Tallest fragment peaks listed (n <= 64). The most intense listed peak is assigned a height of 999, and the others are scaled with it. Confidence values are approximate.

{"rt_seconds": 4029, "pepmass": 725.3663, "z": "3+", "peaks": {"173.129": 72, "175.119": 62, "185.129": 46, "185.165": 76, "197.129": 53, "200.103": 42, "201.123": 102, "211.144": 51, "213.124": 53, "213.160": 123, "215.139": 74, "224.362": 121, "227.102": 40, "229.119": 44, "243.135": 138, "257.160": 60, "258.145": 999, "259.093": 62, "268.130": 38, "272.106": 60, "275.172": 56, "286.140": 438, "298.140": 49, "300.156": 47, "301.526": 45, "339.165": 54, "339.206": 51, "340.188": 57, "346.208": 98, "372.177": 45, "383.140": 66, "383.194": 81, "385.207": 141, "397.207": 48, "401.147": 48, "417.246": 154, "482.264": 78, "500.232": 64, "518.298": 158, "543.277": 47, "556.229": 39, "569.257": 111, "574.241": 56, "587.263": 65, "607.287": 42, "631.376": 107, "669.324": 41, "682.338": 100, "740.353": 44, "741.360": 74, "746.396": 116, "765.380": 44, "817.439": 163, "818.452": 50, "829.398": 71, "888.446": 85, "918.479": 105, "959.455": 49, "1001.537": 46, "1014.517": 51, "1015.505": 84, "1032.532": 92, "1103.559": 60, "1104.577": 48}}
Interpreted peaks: 275.172 y2 | 346.208 y3 | 417.246 y4 | 518.298 y5 | 631.376 y6 | 746.396 y7 | 817.439 y8 | 918.479 y9 | 1032.532 y10 | 1103.559 y11 | 1001.537 y19^2+ | 286.140 b2 | 385.207 b3 | 500.232 b4 | 587.263 b5 | 829.398 b7 | 257.160 y2-18 | 1014.517 y10-18 | 1015.505 y10-17 | 543.277 y11-18^2+ | 268.130 b2-18 | 569.257 b5-18 | 682.338 b6-18 | 258.145 a2 | 173.129 internal SL-28 | 185.129 internal LA | 185.165 internal LV-28 | 197.129 internal LT-18 | 200.103 internal AQ | 201.123 internal SL | 213.160 internal LV | 215.139 internal LT | 229.119 internal DL | 243.135 internal LE | 259.093 internal EE | 300.156 internal ADL | 372.177 internal LEE
Peptide: [Carbamidomethyl]-DLVDSLEELANTADLTAAQK
Probability: 85%
Formula: C91H152N24O37 | Mass error: +0.9 ppm | Cleavages seen: 16 of 19 | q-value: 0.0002 | Measured neutral mass: 2173.077 Da | Residues the ladder does not order: L6-E7, E8-L9, Q19-K20

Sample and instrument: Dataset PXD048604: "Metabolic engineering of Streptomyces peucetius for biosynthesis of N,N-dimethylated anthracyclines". In terms of species, the sample is from Streptomyces peucetius subsp. caesius. enzyme=trypsin. Which instrument and fragmentation? Q Exactive HF and HCD.